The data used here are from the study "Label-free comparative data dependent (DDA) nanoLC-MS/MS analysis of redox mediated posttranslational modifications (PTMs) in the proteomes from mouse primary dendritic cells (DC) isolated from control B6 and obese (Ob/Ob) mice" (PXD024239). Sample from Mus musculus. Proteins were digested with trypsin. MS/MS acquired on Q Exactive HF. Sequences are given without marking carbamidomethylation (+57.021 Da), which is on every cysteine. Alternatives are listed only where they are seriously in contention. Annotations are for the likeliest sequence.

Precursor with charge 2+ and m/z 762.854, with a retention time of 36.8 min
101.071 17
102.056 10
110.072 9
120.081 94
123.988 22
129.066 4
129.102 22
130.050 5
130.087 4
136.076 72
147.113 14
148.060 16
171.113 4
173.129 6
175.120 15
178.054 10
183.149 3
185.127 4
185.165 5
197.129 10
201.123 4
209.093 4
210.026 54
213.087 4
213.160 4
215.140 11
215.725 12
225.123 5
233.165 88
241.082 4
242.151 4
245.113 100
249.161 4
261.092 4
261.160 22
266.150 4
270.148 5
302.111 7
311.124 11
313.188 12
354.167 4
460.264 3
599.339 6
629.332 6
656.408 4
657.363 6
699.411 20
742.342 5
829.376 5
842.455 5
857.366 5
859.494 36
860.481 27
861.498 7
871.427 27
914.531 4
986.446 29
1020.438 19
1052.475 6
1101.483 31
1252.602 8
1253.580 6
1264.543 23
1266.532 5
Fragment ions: 101.071 imm(Q), 102.056 imm(E), 120.081 imm(F), 130.050 y(1)-H2O, 136.076 imm(Y), 148.060 y(1), 233.165 a(2), 245.113 y(2), 261.160 b(2), 629.332 y(5), 871.427 y(7), 986.446 y(8), 1052.475 b(8), 1101.483 y(9), 1264.543 y(10)
Suggested sequence: FLYDDNQRVEPE (confident)
Mods: none
Chemical formula: C67H97N17O24
Calculated mass: 1523.6892 Da
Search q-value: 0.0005
Peptide ends: one end was not made by the enzyme
Order not fixed by the main ion series: F1-L2, N6-Q7, V9-E10